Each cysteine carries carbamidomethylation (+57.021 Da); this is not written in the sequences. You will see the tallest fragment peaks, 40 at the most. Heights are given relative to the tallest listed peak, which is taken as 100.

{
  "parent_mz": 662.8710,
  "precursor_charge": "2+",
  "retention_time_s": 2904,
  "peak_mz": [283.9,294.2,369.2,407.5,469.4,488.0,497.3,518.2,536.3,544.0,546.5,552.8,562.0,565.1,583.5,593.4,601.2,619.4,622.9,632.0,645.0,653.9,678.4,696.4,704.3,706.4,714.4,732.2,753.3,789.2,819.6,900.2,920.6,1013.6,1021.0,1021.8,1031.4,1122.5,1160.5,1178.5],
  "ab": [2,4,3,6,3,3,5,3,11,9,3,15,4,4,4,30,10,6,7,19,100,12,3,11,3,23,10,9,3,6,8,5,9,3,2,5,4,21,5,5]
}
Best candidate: TTTTTLLGELFK
Confidence: 0.70
Could also be: TTTTTLLGEIFK (0.30)
The sequence fits with Ile and with Leu.
Matched peaks (top candidate):
* 593.4 = y5
* 706.4 = y6
* 1122.5 = y10
* 552.8 = y10-H2O^2
* 653.9 = precursor-H2O^2
* 536.3 = y4
* 714.4 = b7-H2O
* 601.2 = b6-H2O
* 732.2 = b7
* 920.6 = y8
* 819.6 = y7
* 619.4 = b6
* 407.5 = y3
* 1178.5 = b11
* 1021.8 = y9
* 1031.4 = b10
* 562.0 = y10^2
* 294.2 = y2
* 1013.6 = b10-H2O
* 518.2 = y4-H2O

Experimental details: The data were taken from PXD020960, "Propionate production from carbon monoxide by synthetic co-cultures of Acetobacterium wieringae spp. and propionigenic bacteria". Species in the dataset: Acetobacterium wieringae and Anaerotignum neopropionicum DSM 3847. Conditions of this sample: strain: Acetobacterium wieringae strain JM + Anaerotignum neopropionicum DSM 3847; material: cell pellet; treatment: carbon monoxide with 20 mM acetate; medium: basal medium with 1 mM formate, 0.1 g/L yeast extract, 20 mM acetate, CO/N2/CO2 (50:30:20) headspace; time: day 4; extract: SDS lysate, in-gel trypsin digest; fraction: gel slice 1. Digestion enzyme: trypsin. Instrument: LTQ Orbitrap, CID. MS2 resolution: low (0.5 m/z tolerance).